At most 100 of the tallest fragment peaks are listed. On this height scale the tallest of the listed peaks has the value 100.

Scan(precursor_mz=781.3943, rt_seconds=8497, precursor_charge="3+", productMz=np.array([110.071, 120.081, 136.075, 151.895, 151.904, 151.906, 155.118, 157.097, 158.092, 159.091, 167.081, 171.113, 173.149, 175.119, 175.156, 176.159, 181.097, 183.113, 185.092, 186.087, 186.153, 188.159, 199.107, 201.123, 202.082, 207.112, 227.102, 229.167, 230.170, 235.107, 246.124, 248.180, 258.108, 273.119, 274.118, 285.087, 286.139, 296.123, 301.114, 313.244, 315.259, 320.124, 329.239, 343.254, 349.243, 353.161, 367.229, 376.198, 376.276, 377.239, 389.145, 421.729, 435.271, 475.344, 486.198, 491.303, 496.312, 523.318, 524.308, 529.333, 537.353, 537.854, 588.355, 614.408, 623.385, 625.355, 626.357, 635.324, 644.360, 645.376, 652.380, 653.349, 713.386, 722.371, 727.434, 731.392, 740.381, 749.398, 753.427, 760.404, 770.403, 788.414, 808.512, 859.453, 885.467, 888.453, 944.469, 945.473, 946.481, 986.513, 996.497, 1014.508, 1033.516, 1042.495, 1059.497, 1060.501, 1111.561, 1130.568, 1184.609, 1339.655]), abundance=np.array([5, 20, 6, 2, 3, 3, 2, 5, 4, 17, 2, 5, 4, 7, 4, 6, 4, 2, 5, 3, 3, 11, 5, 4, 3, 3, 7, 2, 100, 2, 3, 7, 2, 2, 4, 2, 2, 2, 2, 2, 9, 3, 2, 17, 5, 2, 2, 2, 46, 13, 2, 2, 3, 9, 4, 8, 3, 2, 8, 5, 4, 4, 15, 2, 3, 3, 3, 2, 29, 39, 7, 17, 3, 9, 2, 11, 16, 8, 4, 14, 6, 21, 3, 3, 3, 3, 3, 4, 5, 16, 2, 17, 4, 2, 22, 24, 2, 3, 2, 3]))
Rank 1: [TMT6plex]-LWDSGPEPTPSWDGPDK[TMT6plex] (confidence 99%)
Formula: C101[13C]8H158N22[15N]2O33 | Calculated monoisotopic mass: 2341.1632 Da | Precursor error: -0.9 ppm | Share of listed intensity explained: 52% | Neutral mass: 2341.161 Da | Order not fixed by the main ion series: none
Annotation:
230.17: tag ion
376.28: y1
645.38: y4
644.36: b3
788.41: b5
159.09: imm W
1014.51: b7
343.25: b1
986.51: a7
588.36: y3
760.40: y5
731.39: b4
315.26: a1
491.30: y2
770.40: b5-H2O
529.33: b2
946.48: y6
486.20: internal PSWD
1033.52: y7
1130.57: y8
885.47: b6
713.39: b4-H2O
389.15: internal WDS
996.50: b7-H2O
286.14: internal TPS
1111.56: b8

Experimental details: Sample from Sus scrofa domesticus. The sample: material: lung tissue; tmt mix: control and hydrogen sulfide inhalation lung samples; fraction: fraction 4. Protease used: trypsin. The instrument was Orbitrap Fusion Lumos, and the fragmentation method was HCD.